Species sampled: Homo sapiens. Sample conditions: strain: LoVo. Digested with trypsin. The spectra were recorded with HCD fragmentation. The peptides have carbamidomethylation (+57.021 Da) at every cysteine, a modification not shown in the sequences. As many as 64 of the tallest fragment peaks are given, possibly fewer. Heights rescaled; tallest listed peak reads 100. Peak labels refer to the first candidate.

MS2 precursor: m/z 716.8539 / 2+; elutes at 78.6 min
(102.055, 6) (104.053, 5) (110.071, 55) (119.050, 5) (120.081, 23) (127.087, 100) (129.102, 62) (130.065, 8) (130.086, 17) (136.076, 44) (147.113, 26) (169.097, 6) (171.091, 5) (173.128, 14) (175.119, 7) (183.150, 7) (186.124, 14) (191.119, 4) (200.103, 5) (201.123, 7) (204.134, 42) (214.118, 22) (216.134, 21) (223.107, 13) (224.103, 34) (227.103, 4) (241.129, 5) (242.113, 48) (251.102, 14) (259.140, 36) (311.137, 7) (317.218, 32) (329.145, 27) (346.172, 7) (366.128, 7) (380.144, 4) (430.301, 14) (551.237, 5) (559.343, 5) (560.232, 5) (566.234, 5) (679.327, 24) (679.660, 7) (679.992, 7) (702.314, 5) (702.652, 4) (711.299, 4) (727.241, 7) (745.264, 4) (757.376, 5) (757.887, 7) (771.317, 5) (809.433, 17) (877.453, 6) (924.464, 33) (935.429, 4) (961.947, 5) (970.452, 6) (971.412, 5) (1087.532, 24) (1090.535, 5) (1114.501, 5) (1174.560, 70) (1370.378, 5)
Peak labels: 147.113 y1, 204.134 y2, 317.218 y3, 430.301 y4, 559.343 y5, 809.433 y7, 924.464 y8, 1087.532 y9, 1174.560 y10, 259.140 b2, 346.172 b3, 711.299 b6, 129.102 y1-H2O, 130.086 y1-NH3, 186.124 y2-H2O, 241.129 b2-H2O, 242.113 b2-NH3, 329.145 b3-NH3, 216.134 int(KS), 223.107 int(SY-CO), 251.102 int(SY), 366.128 int(SYD), 380.144 int(SYE), 102.055 imm E, 136.076 imm Y
Interpretation: (+43.01)-SKSYDSYEILGK
How sure: 0.99
Also possible: n/a
Monoisotopic mass: 1431.6882 Da | Mass error: +3.5 ppm | Matched intensity: 57%